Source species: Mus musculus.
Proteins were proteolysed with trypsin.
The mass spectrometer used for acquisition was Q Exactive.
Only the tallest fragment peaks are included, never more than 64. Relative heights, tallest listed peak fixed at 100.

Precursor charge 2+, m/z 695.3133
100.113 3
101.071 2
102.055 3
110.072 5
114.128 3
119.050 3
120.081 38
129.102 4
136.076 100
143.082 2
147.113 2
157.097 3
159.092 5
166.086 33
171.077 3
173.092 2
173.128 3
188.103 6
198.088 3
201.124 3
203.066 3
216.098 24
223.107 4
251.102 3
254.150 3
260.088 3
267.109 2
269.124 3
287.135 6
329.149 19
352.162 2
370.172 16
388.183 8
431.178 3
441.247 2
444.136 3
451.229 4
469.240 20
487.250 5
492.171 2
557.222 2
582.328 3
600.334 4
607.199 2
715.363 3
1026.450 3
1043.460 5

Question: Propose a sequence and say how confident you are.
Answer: NTATVLDSDGSYF
Reliability: secure, 99%
Not ruled out: n/a

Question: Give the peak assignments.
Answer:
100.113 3 ?
101.071 2 ?
102.055 3 ?
110.072 5 ?
114.128 3 ?
119.050 3 ?
120.081 38 F immonium
129.102 4 ?
136.076 100 Y immonium
143.082 2 ?
147.113 2 ?
157.097 3 ?
159.092 5 ?
166.086 33 y1
171.077 3 ?
173.092 2 int(TA)
173.128 3 int(TV-CO)
188.103 6 a2
198.088 3 b2-H2O
201.124 3 int(TV)
203.066 3 int(DS)
216.098 24 b2
223.107 4 int(SY-CO)
251.102 3 int(SY)
254.150 3 ?
260.088 3 int(SDG)
267.109 2 ?
269.124 3 b3-H2O
287.135 6 b3
329.149 19 y2
352.162 2 ?
370.172 16 b4-H2O
388.183 8 b4
431.178 3 int(LDSD)
441.247 2 ?
444.136 3 ?
451.229 4 ?
469.240 20 b5-H2O
487.250 5 b5
492.171 2 ?
557.222 2 ?
582.328 3 b6-H2O
600.334 4 b6
607.199 2 ?
715.363 3 b7
1026.450 3 ?
1043.460 5 b11-H2O

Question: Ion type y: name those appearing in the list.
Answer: y1 and y2.

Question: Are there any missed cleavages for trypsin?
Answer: No site was missed.